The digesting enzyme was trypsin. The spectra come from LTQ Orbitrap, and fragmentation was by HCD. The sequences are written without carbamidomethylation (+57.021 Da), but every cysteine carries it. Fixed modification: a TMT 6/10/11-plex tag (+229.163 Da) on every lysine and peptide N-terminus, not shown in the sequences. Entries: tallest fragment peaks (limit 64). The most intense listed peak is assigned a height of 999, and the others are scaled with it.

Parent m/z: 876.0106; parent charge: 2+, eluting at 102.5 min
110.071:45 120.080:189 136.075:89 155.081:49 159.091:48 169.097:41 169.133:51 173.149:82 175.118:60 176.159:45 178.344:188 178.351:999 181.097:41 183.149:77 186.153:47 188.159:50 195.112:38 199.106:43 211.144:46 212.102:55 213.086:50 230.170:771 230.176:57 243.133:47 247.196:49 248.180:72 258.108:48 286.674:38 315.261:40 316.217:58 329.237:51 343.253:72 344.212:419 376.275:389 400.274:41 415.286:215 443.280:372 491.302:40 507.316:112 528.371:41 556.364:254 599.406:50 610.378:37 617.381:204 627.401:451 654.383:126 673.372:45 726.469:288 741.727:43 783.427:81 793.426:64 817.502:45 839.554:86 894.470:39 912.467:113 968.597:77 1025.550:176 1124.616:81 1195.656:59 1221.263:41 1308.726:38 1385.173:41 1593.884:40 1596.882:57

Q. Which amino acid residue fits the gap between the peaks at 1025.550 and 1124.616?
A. For a gap of 99.066, the match is valine (V), with residue mass 99.068.

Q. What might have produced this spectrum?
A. NVIAVLEEFMK
Assignment confidence: 99%

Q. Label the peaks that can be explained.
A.
- 376.28: y1
- 507.32: y2
- 654.38: y3
- 783.43: y4
- 912.47: y5
- 1025.55: y6
- 1124.62: y7
- 1195.66: y8
- 344.21: b1
- 443.28: b2
- 556.36: b3
- 627.40: b4
- 726.47: b5
- 839.55: b6
- 968.60: b7
- 610.38: b4-17
- 316.22: a1
- 415.29: a2
- 528.37: a3
- 599.41: a4
- 243.13: int LE
- 120.08: immonium F
- 230.17: tag ion

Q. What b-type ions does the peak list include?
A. b1, b2, b3, b4, b5, b6 and b7.